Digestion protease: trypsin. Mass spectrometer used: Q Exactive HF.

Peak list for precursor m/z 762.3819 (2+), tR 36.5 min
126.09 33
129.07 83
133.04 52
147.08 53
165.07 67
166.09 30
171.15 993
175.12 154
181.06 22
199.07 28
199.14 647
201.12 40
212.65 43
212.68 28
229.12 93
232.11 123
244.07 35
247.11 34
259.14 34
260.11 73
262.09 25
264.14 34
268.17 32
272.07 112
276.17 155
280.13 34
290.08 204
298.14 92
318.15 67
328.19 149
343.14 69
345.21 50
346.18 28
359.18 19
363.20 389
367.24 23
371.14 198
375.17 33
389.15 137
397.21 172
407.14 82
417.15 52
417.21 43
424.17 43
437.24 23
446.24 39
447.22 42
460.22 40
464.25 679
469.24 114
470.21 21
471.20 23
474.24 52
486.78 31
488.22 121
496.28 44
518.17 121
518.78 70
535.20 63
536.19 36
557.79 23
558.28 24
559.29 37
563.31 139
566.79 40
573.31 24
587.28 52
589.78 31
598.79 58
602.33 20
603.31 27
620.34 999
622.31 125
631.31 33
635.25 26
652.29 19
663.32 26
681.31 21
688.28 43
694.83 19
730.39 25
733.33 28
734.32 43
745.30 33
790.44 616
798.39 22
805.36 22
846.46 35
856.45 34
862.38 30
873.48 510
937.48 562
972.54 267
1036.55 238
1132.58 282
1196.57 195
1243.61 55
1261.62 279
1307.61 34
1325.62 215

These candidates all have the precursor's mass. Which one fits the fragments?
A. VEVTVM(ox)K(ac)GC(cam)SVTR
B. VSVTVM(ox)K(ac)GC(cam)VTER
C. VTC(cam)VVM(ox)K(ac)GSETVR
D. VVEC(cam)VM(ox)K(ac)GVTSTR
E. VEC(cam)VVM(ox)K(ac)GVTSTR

D, that is, VVEC(cam)VM(ox)K(ac)GVTSTR. The matched b and y ions number 7 for A, 1 for B, 4 for C, 20 for D and 16 for E.

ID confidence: 0.99
Peak annotations: immonium K(ac)-NH3 = 126.09, immonium C(cam) = 133.04, a2 = 171.15, y1 = 175.12, b2 = 199.14, int. VT = 201.12, int. VE = 229.12, int. C(cam)V-CO = 232.11, int. VM(ox) = 247.11, y2-NH3 = 259.14, int. C(cam)V = 260.11, int. EC(cam)-CO = 262.09, int. EC(cam)-H2O = 272.07, y2 = 276.17, int. EC(cam) = 290.08, int. M(ox)K(ac) = 318.15, b3 = 328.19, y3 = 363.20, int. VEC(cam)-H2O = 371.14, int. M(ox)K(ac)G = 375.17, int. VEC(cam) = 389.15, int. C(cam)VM(ox) = 407.14, int. VM(ox)K(ac) = 417.21, y8-CH4SO++ = 437.24, y4-H2O = 446.24, y4-NH3 = 447.22, a4 = 460.22, y4 = 464.25, y8++ = 469.24, b4-H2O = 470.21, int. VM(ox)K(ac)G = 474.24, y9-CH4SO++ = 486.78, b4 = 488.22, y9++ = 518.78, a5 = 559.29, y5 = 563.31, y10-CH4SO++ = 566.79, b5 = 587.28, y10-H2O++ = 589.78, y10++ = 598.79, y6-H2O = 602.33, y6-NH3 = 603.31, y6 = 620.34, y11-CH4SO++ = 631.31, y11++ = 663.32, b6 = 734.32, y7 = 790.44, y8-CH4SO = 873.48, y8 = 937.48, y9-CH4SO = 972.54, y9 = 1036.55, y10-CH4SO = 1132.58, y10 = 1196.57, y11-CH4SO = 1261.62, y11-H2O = 1307.61, y11 = 1325.62